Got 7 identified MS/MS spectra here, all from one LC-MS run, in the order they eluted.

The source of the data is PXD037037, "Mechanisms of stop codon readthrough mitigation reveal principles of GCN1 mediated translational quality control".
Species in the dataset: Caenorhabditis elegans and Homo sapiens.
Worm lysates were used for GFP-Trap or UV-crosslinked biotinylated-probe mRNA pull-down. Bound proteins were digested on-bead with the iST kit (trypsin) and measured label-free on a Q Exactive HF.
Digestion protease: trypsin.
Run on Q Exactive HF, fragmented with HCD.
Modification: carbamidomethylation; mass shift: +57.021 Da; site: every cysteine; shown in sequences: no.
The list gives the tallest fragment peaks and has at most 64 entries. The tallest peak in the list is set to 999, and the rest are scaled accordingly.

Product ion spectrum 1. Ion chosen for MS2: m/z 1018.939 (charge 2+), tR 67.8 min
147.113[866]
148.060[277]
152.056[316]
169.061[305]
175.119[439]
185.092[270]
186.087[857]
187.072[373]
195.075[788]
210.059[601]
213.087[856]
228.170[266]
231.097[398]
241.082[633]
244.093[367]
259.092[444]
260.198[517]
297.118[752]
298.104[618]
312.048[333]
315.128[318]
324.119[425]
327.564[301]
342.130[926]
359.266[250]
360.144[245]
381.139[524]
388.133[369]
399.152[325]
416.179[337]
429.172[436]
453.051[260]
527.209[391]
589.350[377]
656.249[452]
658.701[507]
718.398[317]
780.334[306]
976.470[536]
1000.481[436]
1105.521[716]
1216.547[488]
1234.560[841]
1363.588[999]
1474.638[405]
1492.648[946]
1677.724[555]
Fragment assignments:
147.11	y1 +K
260.20	y2 +I
359.27	y3 +V
589.35	y5 +TE
718.40	y6 +E
976.47	y8 +EE
1105.52	y9 +E
1234.56	y10 +E
1363.59	y11 +E
1492.65	y12 +E
1677.72	y14 +GQ
231.10	b2 +ET
360.14	b3 +E
1216.55	y10-H2O
1474.64	y12-H2O
213.09	b2-H2O
342.13	b3-H2O
399.15	b4-H2O
527.21	b5-H2O
656.25	b6-H2O
169.06	int. EG-H2O
186.09	int. GQ
187.07	int. EG
241.08	int. EE-H2O
259.09	int. EE
297.12	int. EGQ-H2O
315.13	int. EGQ
388.13	int. EEE
416.18	int. TEGQ
Sequences that fit: {"ETEGQEEEEEEETEVIK": "99%"}
Backbone bonds with an ion: 12 of 16
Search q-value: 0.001
Protein: Protein let-418 (let-418, G5EBZ4)

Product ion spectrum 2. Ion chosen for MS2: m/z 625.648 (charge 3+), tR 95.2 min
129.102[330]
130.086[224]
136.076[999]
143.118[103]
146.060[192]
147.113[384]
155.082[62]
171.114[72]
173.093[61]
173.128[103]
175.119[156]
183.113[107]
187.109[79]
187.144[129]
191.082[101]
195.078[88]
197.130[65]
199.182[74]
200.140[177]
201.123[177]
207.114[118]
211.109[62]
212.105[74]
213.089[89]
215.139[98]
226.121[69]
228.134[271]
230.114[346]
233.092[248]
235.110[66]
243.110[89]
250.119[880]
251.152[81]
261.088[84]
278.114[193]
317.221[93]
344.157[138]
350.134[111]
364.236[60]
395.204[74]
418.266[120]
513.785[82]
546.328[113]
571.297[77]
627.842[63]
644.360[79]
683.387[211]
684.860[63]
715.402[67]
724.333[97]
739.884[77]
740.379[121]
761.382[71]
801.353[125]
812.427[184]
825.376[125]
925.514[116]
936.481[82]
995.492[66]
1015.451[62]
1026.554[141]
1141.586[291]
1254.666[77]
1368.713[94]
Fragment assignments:
147.11	y1 +K
317.22	y3 +GI
418.27	y4 +T
546.33	y5 +Q
683.39	y6 +H
812.43	y7 +E
925.51	y8 +L
1026.55	y9 +T
513.79	y9^2+
1141.59	y10 +D
571.30	y10^2+
1254.67	y11 +I
627.84	y11^2+
1368.71	y12 +N
684.86	y12^2+
278.11	b2 +NY
129.10	y1-H2O
130.09	y1-NH3
201.12	y4-NH3^2+
739.88	y13-H2O^2+
740.38	y13-NH3^2+
261.09	b2-NH3
250.12	a2
143.12	int. GI-CO
171.11	int. GI
187.14	int. TL-CO
197.13	int. TL-H2O
200.14	int. NI-CO
212.11	int. TQ-H2O
215.14	int. TL
228.13	int. NI
230.11	int. TQ
243.11	int. QN
344.16	int. TQN
136.08	Imm-Y
Sequences that fit: {"NYTQNIDTLEHQTGIK": "99%"}
Backbone bonds with an ion: 12 of 15
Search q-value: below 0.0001
Protein: NAD-dependent protein deacetylase sir-2.1 (sir-2.1, Q21921)

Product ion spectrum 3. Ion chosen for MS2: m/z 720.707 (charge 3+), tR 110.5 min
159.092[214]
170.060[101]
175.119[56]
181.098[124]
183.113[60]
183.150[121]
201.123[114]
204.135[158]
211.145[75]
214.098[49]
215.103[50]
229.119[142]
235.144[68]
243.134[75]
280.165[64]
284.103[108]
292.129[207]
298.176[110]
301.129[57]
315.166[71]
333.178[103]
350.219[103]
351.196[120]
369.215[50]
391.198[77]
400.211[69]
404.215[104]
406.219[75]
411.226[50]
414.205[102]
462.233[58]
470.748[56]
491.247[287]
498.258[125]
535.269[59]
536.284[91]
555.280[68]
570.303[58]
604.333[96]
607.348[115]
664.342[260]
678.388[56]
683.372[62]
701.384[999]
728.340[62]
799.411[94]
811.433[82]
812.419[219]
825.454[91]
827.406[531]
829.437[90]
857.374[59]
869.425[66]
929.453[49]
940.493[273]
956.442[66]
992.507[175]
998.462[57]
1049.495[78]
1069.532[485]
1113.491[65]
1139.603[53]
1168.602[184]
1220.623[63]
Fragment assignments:
204.14	y2 +GK
333.18	y3 +E
404.22	y4 +A
491.25	y5 +S
604.33	y6 +L
701.38	y7 +P
351.20	y7^2+
829.44	y8 +Q
992.51	y9 +Y
1220.62	y11 +EV
350.22	b3 +VLH
536.28	b5 +GE
664.34	b6 +Q
827.41	b7 +Y
414.21	b7^2+
940.49	b8 +I
470.75	b8^2+
1069.53	b9 +E
535.27	b9^2+
1168.60	b10 +V
315.17	y3-H2O
683.37	y7-H2O
811.43	y8-H2O
812.42	y8-NH3
406.22	y8-H2O^2+
462.23	b8-NH3^2+
799.41	a7
183.11	int. LS-H2O
183.15	int. PL-CO
201.12	int. LS
211.15	int. PL
229.12	int. EV
243.13	int. IE
280.17	int. PLS-H2O
292.13	int. QY
298.18	int. PLS
369.22	int. PLSA
391.20	int. VYQ
498.26	int. PLSAE
555.28	int. PLSAEG
Sequences that fit: {"VLHGEQYIEVYQPLSAEGK": "99%"}
Backbone bonds with an ion: 14 of 18
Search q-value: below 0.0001
Protein: MaoC-like domain-containing protein (maoc-1, Q19058)

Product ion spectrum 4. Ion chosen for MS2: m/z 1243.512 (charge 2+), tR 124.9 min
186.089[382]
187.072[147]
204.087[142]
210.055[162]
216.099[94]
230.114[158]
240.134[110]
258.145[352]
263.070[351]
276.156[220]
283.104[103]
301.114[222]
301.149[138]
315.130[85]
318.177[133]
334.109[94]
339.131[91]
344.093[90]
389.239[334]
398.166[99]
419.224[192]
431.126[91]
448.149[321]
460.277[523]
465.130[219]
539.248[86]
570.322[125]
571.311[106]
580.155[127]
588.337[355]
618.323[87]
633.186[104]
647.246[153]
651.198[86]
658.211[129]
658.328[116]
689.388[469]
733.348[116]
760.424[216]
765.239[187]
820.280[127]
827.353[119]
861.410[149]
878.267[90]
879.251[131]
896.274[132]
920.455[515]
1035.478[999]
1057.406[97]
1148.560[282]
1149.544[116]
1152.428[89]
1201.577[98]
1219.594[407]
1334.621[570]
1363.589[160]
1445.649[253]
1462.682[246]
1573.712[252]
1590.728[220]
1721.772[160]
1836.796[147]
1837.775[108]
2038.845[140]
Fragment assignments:
276.16	y2 +EK
389.24	y3 +L
460.28	y4 +A
588.34	y5 +Q
689.39	y6 +T
760.42	y7 +A
920.46	y8 +C
1035.48	y9 +D
1148.56	y10 +I
1219.59	y11 +A
1334.62	y12 +D
1462.68	y13 +Q
1590.73	y14 +Q
1721.77	y15 +M
861.41	y15^2+
1836.80	y16 +D
2038.85	y18 +SD
186.09	b2 +NA
301.11	b3 +D
448.15	b4 +M(ox)
765.24	b7 +SDD
896.27	b8 +M
258.15	y2-H2O
570.32	y5-H2O
571.31	y5-NH3
1201.58	y11-H2O
1445.65	y13-NH3
1573.71	y14-NH3
283.10	b3-H2O
431.13	b4-NH3
633.19	b6-NH3
878.27	b8-H2O
879.25	b8-NH3
187.07	int. AD
230.11	int. TQ
263.07	int. DM(ox)
301.15	int. ATQ
315.13	int. QDA
334.11	int. ADM(ox)
465.13	int. DM(ox)SD
Sequences that fit: {"NADM(ox)SDDMQQDAIDCATQALEK": "99%"}
Backbone bonds with an ion: 18 of 21
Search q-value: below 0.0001
Protein: Dynein light chain 1, cytoplasmic (dlc-1, Q22799)

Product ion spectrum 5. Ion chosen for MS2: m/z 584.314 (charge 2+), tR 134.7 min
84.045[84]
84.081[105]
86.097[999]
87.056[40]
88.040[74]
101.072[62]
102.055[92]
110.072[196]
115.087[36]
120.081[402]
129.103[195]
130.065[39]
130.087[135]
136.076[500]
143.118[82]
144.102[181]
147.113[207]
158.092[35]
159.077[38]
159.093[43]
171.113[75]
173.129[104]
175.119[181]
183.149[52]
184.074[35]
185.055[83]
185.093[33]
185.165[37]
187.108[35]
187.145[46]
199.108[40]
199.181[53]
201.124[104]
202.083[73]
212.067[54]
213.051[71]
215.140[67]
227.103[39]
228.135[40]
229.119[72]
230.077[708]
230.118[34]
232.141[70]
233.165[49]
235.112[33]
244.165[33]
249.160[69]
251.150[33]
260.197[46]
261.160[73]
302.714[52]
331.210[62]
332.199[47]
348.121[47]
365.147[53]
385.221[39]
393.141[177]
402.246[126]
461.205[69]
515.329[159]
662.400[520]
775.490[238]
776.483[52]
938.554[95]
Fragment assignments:
175.12	y1 +R
232.14	y2 +G
331.21	y3 +V
402.25	y4 +A
515.33	y5 +L
662.40	y6 +F
775.49	y7 +I
938.55	y8 +Y
230.08	b2 +DN
393.14	b3 +Y
158.09	y1-NH3
385.22	y4-NH3
212.07	b2-H2O
213.05	b2-NH3
88.04	a1
202.08	a2
365.15	a3
143.12	int. AV-CO
171.11	int. AV
228.14	int. AVG
233.17	int. IF-CO
261.16	int. IF
332.20	int. FLA
86.10	Imm-L/I
87.06	Imm-N
120.08	Imm-F
136.08	Imm-Y
Sequences that fit: {"DNYIFLAVGR": "99%"}
Backbone bonds with an ion: 8 of 9
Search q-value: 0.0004
Protein: RNA helicase (vbh-1, Q65XX1)

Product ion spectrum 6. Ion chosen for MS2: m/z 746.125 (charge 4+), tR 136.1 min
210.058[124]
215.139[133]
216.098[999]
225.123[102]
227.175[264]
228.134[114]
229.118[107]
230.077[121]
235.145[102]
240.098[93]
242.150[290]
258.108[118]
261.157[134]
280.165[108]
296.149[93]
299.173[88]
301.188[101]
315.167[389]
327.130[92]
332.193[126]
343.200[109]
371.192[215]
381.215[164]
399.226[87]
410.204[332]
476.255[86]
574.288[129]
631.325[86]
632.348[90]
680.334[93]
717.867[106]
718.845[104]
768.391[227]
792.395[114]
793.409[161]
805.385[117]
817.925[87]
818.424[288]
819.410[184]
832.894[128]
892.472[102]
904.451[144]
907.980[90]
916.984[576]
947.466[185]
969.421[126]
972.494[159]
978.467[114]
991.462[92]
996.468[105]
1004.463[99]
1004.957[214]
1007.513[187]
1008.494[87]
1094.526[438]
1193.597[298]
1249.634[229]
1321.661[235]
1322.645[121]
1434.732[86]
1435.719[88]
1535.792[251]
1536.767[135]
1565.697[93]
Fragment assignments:
476.26	y4
632.35	y5 +R
818.42	y7 +GE
947.47	y8 +E
1094.53	y9 +F
1193.60	y10 +V
1321.66	y11 +Q
1434.73	y12 +I
717.87	y12^2+
1535.79	y13 +T
768.39	y13^2+
817.93	y14^2+ +V
916.98	y16^2+ +PT
216.10	b2 +SQ
315.17	b3 +V
792.40	b8
907.98	y16-H2O^2+
972.49	y17-NH3^2+
215.14	int. TI
228.13	int. QV
230.08	int. DN
242.15	int. IQ
258.11	int. AAD
343.20	int. TIQ
399.23	int. PTVT
Sequences that fit: {"SQVFSTAADNQPTVTIQVFEGERPMTK": "99%"}
Backbone bonds with an ion: 14 of 26
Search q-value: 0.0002
Protein: Heat shock 70 kDa protein C (hsp-3, P27420)

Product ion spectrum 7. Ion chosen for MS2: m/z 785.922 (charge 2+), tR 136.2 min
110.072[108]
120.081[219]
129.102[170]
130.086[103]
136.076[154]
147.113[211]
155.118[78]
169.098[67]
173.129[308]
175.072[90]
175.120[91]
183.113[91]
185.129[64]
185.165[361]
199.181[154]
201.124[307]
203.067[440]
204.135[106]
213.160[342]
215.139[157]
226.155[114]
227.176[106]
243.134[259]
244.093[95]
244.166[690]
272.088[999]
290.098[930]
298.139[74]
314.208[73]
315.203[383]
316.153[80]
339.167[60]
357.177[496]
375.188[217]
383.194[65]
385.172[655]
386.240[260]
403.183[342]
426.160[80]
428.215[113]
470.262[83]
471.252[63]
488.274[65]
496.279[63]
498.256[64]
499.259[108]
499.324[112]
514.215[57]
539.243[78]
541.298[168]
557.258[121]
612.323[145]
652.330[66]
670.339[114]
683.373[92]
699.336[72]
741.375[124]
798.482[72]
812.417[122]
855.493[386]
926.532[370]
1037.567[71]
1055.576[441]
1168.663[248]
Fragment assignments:
147.11	y1 +K
244.17	y2 +P
315.20	y3 +A
386.24	y4 +A
499.32	y5 +L
798.48	y8 +GEL
855.49	y9 +G
926.53	y10 +A
1055.58	y11 +E
1168.66	y12 +I
203.07	b2 +SD
290.10	b3 +S
403.18	b4 +I
129.10	y1-H2O
130.09	y1-NH3
226.16	y2-H2O
1037.57	y11-H2O
272.09	b3-H2O
385.17	b4-H2O
498.26	b5-H2O
175.07	a2
375.19	a4
169.10	int. AP
173.13	int. SI-CO
183.11	int. SI-H2O
185.13	int. LA
199.18	int. II-CO
201.12	int. SI
215.14	int. IE-CO
227.18	int. II
243.13	int. IE
244.09	int. GGE
298.14	int. DSI-H2O
314.21	int. SII
316.15	int. DSI
357.18	int. GGEL
Sequences that fit: {"SDSIIEAGGELLAAPK": "99%"}
Backbone bonds with an ion: 12 of 15
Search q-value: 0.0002
Protein: Probable replication factor A 73 kDa subunit (rpa-1, Q19537)